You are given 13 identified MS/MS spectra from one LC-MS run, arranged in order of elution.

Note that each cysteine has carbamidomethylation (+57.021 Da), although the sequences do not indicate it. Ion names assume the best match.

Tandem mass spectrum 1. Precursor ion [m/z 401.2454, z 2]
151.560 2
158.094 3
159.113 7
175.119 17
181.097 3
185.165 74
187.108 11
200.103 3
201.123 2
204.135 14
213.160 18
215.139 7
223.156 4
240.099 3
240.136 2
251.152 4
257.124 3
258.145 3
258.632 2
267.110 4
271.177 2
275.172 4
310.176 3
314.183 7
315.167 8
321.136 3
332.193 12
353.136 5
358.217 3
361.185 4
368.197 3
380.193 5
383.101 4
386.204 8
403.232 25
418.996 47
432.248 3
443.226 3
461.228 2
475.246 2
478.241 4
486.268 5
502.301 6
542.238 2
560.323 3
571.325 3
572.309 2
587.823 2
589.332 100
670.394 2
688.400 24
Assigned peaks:
204.135 y2
332.193 y3
403.232 y4
502.301 y5
589.332 y6
688.400 y7
213.160 b2
187.108 y2-NH3
314.183 y3-H2O
315.167 y3-NH3
386.204 y4-NH3
571.325 y6-H2O
572.309 y6-NH3
670.394 y7-H2O
185.165 a2
200.103 int(AQ)
240.136 int(SVA-H2O)
257.124 int(AQG)
258.145 int(SVA)
Top hit: IVSVAQGK
Confidence: 99%
Theoretical neutral mass: 800.4756 Da | Taxon: Aquifex aeolicus | Neutral mass: 800.476 Da

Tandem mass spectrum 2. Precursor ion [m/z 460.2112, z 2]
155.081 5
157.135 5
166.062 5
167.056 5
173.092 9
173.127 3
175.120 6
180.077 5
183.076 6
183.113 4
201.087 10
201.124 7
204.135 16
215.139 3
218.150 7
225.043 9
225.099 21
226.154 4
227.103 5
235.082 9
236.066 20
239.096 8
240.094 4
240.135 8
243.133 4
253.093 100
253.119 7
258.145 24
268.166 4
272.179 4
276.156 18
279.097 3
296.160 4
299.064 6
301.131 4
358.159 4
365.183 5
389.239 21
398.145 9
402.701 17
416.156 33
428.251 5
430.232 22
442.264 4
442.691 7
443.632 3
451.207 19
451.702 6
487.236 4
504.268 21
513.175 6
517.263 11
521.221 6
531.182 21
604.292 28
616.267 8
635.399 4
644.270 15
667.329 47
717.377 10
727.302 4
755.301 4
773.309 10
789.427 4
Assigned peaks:
276.156 y2
389.239 y3
504.268 y4
667.329 y5
402.701 y6 2+
253.093 b2
416.156 b3
531.182 b4
644.270 b5
773.309 b6
258.145 y2-H2O
487.236 y4-NH3
235.082 b2-H2O
398.145 b3-H2O
513.175 b4-H2O
755.301 b6-H2O
225.099 a2
451.207 precursor-H2O 2+
451.702 precursor-NH3 2+
215.139 int(LE-CO)
243.133 int(LE)
279.097 int(YD)
301.131 int(HY)
358.159 int(DLE)
521.221 int(YDLE)
Top hit: DHYDLEK
Confidence: 99%
Theoretical neutral mass: 918.4083 Da | Taxon: Aquifex aeolicus | Neutral mass: 918.408 Da
Probably mixed in: EALSSPEGK, 2+, precursor 459.23. Ions: b2 201.087, y2 204.135, y4 430.232, y5 517.263, y6 604.292, y7 717.377

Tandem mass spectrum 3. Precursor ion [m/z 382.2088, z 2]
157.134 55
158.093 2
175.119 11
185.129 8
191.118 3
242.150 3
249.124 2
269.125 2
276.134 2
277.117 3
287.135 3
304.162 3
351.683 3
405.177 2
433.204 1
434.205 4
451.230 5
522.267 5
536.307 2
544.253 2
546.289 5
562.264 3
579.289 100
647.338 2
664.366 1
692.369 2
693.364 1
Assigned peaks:
175.119 y1
304.162 y2
451.230 y3
522.267 y4
579.289 y5
692.369 y6
185.129 b2
242.150 b3
158.093 y1-NH3
287.135 y2-NH3
434.205 y3-NH3
562.264 y5-NH3
157.134 a2
249.124 int(FE-CO)
276.134 int(GAF)
277.117 int(FE)
405.177 int(GAFE)
Top hit: AIGAFER
Confidence: 99%
Theoretical neutral mass: 762.4024 Da | Taxon: Aquifex aeolicus | Neutral mass: 762.403 Da

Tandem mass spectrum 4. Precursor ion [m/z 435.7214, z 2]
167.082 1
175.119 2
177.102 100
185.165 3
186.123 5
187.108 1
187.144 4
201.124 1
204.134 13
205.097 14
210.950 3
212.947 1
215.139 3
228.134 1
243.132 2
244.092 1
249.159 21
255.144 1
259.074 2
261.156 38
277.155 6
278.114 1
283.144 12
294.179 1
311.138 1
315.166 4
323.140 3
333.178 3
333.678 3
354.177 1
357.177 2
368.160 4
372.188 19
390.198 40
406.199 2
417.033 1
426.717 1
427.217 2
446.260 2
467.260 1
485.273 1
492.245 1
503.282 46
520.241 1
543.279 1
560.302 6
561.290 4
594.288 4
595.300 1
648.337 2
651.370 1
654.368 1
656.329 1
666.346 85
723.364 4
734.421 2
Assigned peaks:
204.134 y2
261.156 y3
390.198 y4
503.282 y5
666.346 y6
333.678 y6 2+
205.097 b2
368.160 b3
186.123 y2-H2O
187.108 y2-NH3
372.188 y4-H2O
485.273 y5-H2O
648.337 y6-H2O
177.102 a2
426.717 precursor-H2O 2+
215.139 int(LE-CO)
243.132 int(LE)
244.092 int(EGG)
249.159 int(YL-CO)
277.155 int(YL)
283.144 int(FY-CO)
311.138 int(FY)
357.177 int(LEGG)
406.199 int(YLE)
Top hit: GFYLEGGK
Confidence: 99%
Theoretical neutral mass: 869.4283 Da | Taxon: Aquifex aeolicus | Neutral mass: 869.428 Da

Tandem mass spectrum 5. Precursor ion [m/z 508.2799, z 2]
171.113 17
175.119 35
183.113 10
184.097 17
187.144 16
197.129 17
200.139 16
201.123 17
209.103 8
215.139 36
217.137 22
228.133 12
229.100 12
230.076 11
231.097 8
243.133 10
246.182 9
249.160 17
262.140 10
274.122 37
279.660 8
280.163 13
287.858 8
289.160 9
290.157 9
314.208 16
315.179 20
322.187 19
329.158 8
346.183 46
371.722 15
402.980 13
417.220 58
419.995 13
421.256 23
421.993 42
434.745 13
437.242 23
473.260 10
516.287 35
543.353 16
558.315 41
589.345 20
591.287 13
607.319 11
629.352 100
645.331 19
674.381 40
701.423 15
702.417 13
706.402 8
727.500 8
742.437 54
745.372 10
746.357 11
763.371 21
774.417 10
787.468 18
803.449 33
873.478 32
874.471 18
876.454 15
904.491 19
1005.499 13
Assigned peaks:
175.119 y1
322.187 y2
421.256 y3
558.315 y4
279.660 y4 2+
629.352 y5
315.179 y5 2+
742.437 y6
371.722 y6 2+
873.478 y7
437.242 y7 2+
274.122 b3
Top hit: AAMIAHVFR
Confidence: 99%
Theoretical neutral mass: 1014.5433 Da | Taxon: Aquifex aeolicus | Neutral mass: 1014.545 Da

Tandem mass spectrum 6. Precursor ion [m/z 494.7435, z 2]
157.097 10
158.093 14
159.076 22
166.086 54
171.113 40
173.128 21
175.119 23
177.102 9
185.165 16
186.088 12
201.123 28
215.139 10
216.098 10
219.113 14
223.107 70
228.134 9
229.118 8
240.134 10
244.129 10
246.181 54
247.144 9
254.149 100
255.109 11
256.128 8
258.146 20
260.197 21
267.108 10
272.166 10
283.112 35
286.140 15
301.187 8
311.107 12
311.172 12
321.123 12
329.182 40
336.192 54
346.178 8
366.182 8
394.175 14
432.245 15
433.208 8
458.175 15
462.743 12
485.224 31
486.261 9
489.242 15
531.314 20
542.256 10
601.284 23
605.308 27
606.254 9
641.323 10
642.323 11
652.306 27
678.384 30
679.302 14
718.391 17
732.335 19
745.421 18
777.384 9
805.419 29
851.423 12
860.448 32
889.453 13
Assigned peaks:
246.181 y2
432.245 y4
531.314 y5
678.384 y6
311.107 b2
458.175 b3
394.175 b3-CH4SO
283.112 a2
462.743 precursor-CH4SO 2+
Top hit: M(ox)YFVADVK
Confidence: 90%
Theoretical neutral mass: 987.4736 Da | Taxon: Aquifex aeolicus | Neutral mass: 987.472 Da

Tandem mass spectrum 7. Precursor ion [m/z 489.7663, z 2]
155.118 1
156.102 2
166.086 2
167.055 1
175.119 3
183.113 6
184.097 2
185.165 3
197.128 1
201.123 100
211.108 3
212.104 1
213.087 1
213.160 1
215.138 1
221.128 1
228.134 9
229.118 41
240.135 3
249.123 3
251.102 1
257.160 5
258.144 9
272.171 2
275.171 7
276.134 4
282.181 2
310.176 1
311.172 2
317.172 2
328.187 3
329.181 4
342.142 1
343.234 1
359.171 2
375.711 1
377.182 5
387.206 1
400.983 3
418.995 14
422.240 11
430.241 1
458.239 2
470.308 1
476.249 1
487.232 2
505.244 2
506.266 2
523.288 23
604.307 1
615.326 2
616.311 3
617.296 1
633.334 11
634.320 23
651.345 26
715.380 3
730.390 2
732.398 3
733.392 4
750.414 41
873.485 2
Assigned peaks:
275.171 y2
422.240 y3
523.288 y4
651.345 y5
750.414 y6
375.711 y6 2+
229.118 b2
328.187 b3
257.160 y2-H2O
258.144 y2-NH3
506.266 y4-NH3
633.334 y5-H2O
634.320 y5-NH3
317.172 y5-H2O 2+
732.398 y6-H2O
733.392 y6-NH3
211.108 b2-H2O
310.176 b3-H2O
201.123 a2
185.165 int(LV-CO)
213.160 int(LV)
221.128 int(TF-CO)
228.134 int(VQ)
249.123 int(TF)
276.134 int(FQ)
311.172 int(VQT-H2O)
329.181 int(VQT)
359.171 int(QTF-H2O)
377.182 int(QTF)
476.249 int(VQTF)
505.244 int(QTFQ)
Top hit: DLVQTFQK
Confidence: 99%
Theoretical neutral mass: 977.5182 Da | Taxon: Aquifex aeolicus | Neutral mass: 977.518 Da

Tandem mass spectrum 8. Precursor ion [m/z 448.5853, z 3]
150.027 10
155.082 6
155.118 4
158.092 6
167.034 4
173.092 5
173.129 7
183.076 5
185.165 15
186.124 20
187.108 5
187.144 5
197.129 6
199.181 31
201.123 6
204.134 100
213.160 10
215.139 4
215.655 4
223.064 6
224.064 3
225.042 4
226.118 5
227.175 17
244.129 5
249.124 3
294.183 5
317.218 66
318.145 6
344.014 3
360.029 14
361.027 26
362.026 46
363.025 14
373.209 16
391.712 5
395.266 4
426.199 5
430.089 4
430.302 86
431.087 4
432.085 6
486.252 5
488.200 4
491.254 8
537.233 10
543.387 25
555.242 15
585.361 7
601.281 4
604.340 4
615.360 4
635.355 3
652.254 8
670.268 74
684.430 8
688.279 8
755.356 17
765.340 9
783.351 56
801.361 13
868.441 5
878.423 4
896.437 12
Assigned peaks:
204.134 y2
317.218 y3
430.302 y4
215.655 y4 2+
543.387 y5
688.279 b6
801.361 b7
186.124 y2-H2O
187.108 y2-NH3
183.076 b2-H2O
426.199 b4-H2O
555.242 b5-H2O
670.268 b6-H2O
783.351 b7-H2O
896.437 b8-H2O
173.092 a2
199.181 int(LI-CO)
227.175 int(LI)
244.129 int(DK)
486.252 int(KEDL)
488.200 int(DKED)
Top hit: EADKEDLILIGK
Confidence: 90%
Theoretical neutral mass: 1342.7344 Da | Taxon: Aquifex aeolicus | Neutral mass: 1342.734 Da

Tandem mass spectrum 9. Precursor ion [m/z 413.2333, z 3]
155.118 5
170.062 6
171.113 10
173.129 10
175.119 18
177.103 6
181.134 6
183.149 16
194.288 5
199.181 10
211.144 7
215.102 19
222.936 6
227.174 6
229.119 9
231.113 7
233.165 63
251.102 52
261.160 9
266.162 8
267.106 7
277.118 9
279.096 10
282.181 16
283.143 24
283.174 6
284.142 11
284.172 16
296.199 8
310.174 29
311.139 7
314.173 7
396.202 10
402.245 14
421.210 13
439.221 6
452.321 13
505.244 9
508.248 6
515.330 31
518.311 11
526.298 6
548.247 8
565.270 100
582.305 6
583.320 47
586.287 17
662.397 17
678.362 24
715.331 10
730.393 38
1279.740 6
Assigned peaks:
310.174 y2
439.221 y3
586.287 y4
715.331 y5
452.321 b4
421.210 y3-H2O
Top hit: KIPLAEFEYK
Confidence: 90%
Theoretical neutral mass: 1236.6754 Da | Taxon: Aquifex aeolicus | Neutral mass: 1236.678 Da

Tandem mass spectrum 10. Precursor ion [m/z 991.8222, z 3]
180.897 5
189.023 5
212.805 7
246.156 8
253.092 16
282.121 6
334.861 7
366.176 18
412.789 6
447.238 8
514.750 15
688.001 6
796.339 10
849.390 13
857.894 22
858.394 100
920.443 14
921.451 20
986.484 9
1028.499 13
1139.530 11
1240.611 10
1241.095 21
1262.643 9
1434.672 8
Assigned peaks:
447.238 y3
1028.499 y8
514.750 y8 2+
921.451 y15 2+
1240.611 y21 2+
253.092 b2
366.176 b3
1139.530 y9-H2O
Top hit: DHLKPQNLEGISNEQIEPHFEAHYK
Confidence: 90%
Theoretical neutral mass: 2972.4417 Da | Taxon: Aquifex aeolicus | Neutral mass: 2972.445 Da

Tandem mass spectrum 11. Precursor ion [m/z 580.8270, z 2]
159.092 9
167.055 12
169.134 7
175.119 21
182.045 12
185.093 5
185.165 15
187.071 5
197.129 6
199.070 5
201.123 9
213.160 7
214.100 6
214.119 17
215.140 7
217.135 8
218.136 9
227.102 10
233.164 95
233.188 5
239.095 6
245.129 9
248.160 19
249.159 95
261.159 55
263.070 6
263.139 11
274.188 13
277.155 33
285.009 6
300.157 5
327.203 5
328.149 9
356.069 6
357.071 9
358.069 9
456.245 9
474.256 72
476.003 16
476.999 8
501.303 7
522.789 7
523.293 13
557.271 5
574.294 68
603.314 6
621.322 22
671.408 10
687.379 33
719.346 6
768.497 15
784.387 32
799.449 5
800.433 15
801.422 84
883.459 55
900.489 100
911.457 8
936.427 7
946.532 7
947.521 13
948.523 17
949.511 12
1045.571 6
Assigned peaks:
175.119 y1
274.188 y2
574.294 y5
687.379 y6
801.422 y7
900.489 y8
261.159 b2
557.271 y5-NH3
883.459 y8-NH3
233.164 a2
185.165 int(IV-CO)
213.160 int(IV)
214.119 int(VN)
327.203 int(IVN)
Top hit: FIVNIGNEVR
Confidence: 99%
Theoretical neutral mass: 1159.6350 Da | Taxon: Aquifex aeolicus | Neutral mass: 1159.639 Da

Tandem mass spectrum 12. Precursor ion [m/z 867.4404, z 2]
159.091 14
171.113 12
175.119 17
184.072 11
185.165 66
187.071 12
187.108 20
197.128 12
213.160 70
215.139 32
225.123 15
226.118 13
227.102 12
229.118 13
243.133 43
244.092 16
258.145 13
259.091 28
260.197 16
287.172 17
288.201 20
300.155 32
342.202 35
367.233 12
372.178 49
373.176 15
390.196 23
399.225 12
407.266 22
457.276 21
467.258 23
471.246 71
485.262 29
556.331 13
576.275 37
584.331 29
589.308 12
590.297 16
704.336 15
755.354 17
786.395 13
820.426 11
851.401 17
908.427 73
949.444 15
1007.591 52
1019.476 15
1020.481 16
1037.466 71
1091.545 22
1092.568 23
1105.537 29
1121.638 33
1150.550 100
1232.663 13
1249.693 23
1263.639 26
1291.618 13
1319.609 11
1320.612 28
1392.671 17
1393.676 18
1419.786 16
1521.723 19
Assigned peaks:
390.196 y3
576.275 y4
704.336 y5
851.401 y6
908.427 y7
1037.466 y8
1150.550 y9
1263.639 y10
1392.671 y11
1521.723 y12
213.160 b2
342.202 b3
471.246 b4
584.331 b5
258.145 y2-H2O
373.176 y3-NH3
185.165 a2
556.331 a5
187.071 int(EG)
215.139 int(LE-CO)
225.123 int(LE-H2O)
243.133 int(LE)
244.092 int(NE)
259.091 int(EE)
300.155 int(IEG)
372.178 int(LEE)
485.262 int(LEEI)
159.091 immonium W
1393.676 y11 M+1
Top hit: VLEEIIEGFQWNEK
Confidence: 99%
Theoretical neutral mass: 1732.8672 Da | Taxon: Aquifex aeolicus | Neutral mass: 1732.866 Da

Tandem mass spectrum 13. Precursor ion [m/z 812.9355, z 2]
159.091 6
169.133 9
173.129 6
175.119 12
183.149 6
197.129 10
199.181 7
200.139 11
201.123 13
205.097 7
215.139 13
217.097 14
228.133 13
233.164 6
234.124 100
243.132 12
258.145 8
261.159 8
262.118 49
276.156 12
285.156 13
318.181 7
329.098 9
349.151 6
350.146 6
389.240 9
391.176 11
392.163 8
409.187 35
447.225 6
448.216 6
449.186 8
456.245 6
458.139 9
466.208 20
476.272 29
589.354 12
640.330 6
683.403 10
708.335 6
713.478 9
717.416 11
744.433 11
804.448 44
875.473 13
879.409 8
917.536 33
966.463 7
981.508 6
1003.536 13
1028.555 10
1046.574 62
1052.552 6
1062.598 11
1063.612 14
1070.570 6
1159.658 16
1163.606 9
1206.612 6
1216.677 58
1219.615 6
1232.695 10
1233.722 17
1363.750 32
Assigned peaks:
276.156 y2
389.240 y3
476.272 y4
589.354 y5
717.416 y6
804.448 y7
917.536 y8
1046.574 y9
1159.658 y10
1216.677 y11
1363.750 y12
262.118 b2
409.187 b3
466.208 b4
708.335 b6
258.145 y2-H2O
1028.555 y9-H2O
391.176 b3-H2O
392.163 b3-NH3
449.186 b4-NH3
234.124 a2
173.129 int(IS-CO)
201.123 int(IS)
205.097 int(FG)
215.139 int(IE-CO)
243.132 int(IE)
318.181 int(FGI)
447.225 int(FGIE)
Top hit: NFFGIEISQISIEK
Confidence: 99%
Theoretical neutral mass: 1623.8508 Da | Taxon: Aquifex aeolicus | Neutral mass: 1623.856 Da

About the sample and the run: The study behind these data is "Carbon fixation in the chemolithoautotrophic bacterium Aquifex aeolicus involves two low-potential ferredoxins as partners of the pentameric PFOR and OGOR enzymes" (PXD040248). The sample was taken from Aquifex aeolicus. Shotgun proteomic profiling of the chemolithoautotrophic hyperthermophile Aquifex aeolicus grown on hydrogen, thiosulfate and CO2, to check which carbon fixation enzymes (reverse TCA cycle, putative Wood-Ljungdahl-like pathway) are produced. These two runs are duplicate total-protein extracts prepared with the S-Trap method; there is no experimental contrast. Experimental condition: strain: VF5; material: cells; medium: SME mineral medium with thiosulfate under H2/CO2; time: late exponential phase; extract: total protein extract (5% SDS), S-Trap digestion. Proteolysis was carried out with trypsin. MS/MS on Q Exactive, fragmentation by HCD.